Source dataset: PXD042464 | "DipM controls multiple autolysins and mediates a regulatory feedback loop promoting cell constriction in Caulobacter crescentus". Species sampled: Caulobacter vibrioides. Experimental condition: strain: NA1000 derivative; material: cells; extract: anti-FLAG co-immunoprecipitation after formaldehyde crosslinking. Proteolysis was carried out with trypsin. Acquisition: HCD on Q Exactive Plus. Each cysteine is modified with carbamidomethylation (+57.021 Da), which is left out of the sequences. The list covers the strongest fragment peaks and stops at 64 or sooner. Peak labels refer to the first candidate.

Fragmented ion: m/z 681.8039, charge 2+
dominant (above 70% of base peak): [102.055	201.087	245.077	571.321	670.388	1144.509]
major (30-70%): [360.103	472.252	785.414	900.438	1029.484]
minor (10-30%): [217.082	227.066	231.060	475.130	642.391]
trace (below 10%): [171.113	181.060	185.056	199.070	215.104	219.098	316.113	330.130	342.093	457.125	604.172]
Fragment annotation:
219.098: y(2)
472.252: b(4)
571.321: b(5)
670.388: b(6)
785.414: b(7)
900.438: b(8)
1029.484: b(9)
1144.509: b(10)
201.087: y(2)-H2O
316.113: y(3)-H2O
642.391: a(6)
215.104: DV internal
217.082: DE-CO internal
227.066: DE-H2O internal
231.060: DD internal
245.077: DE internal
330.130: VDD internal
342.093: DDE-H2O internal
360.103: DDE internal
475.130: DDED internal
102.055: immonium E
Best hit: RLSDVVDDEDEA 0.99
Precursor error: -1.0 ppm | Matched intensity: 96% | Organism: Caulobacter vibrioides | Residues the ladder does not order: R1-D4, E11-A12